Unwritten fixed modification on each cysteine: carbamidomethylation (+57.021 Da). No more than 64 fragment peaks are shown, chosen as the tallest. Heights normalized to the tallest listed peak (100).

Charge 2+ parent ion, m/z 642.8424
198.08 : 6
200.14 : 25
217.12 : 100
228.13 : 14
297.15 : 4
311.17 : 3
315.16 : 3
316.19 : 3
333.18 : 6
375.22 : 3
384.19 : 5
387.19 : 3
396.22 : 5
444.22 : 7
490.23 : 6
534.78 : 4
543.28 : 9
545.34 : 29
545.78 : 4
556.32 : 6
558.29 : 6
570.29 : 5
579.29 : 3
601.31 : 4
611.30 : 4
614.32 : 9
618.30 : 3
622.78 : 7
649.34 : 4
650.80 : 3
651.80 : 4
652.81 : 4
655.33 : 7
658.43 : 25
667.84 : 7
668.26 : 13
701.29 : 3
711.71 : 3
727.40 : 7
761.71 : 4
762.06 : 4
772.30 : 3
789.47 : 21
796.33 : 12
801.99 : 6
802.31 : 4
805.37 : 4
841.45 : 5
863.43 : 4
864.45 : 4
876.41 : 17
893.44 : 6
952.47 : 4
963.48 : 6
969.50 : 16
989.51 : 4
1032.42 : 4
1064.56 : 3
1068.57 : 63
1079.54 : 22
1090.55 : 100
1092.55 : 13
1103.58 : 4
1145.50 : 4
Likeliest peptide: NISVEAINQVPT (0.99)
Formula: C55H93N15O20
Calculated monoisotopic mass: 1283.6721 Da
Mass error: -1.5 ppm
Explained intensity: 39%
Protein: S-adenosylmethionine synthetase (CPM_0006, A0A1N5RYP3)
Position in protein: 4-15
Cleavage: one end was not made by the enzyme
Residues the ladder does not order: N1-I2, V4-E5, P11-T12
Peak labels: y(2) (217.12) | b(10) (1068.57) | a(2) (200.14) | b(9) (969.50) | b(2) (228.13) | b(5) (543.28) | b(6) (614.32) | b(7) (727.40) | y(5) (558.29) | b(8) (841.45) | b(4)-H2O (396.22) | b(3)-H2O (297.15) | b(9)-NH3 (952.47) | y(3) (316.19) | SVEA internal (387.19) | b(3) (315.16)

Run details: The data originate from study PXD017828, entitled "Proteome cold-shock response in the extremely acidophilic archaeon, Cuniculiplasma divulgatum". The sample originates from Cuniculiplasma divulgatum. Recorded for this sample: strain: S5 (JCM 30642T); material: cells; medium: modified DSMZ medium 88. Protease for the digest: trypsin.